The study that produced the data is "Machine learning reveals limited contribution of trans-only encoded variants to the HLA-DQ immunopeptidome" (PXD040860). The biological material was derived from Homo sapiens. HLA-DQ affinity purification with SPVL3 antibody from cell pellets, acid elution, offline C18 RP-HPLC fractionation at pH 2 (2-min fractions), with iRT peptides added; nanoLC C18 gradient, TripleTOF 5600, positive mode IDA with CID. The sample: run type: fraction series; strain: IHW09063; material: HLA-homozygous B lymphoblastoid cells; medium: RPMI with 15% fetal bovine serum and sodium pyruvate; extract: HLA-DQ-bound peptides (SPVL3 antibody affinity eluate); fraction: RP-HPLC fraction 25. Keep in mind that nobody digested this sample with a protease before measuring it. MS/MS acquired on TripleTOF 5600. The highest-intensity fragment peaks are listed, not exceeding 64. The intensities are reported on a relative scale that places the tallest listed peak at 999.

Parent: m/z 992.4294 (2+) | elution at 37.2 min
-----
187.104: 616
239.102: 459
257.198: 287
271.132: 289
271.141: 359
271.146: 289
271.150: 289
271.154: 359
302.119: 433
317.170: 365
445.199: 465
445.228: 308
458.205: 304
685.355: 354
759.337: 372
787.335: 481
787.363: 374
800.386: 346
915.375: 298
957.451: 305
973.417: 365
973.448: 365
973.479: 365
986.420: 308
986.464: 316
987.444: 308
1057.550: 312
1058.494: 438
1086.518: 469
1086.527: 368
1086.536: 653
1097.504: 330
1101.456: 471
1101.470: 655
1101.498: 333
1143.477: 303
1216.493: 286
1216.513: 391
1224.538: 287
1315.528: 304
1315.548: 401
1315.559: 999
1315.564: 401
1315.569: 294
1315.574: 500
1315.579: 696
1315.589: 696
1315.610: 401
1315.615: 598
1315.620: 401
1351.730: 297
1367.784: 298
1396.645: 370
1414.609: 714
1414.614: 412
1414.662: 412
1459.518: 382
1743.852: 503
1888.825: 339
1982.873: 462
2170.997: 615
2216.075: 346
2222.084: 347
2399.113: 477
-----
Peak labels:
- 239.102: y2
- 787.335: b6
- 973.417: b7
- 1315.569: b10
- 1396.645: b11-18
- 187.104: a2
- 759.337: a6
Leading candidate: VDWDDRWINDVEDSYG 0.90
Modifications: none
Mass error: +8.1 ppm
Share of listed intensity explained: 11%
Protein match: Sodium/potassium-transporting ATPase subunit alpha-1 (ATP1A1, P05023)
Protein positions: 888-903
Taxon: Homo sapiens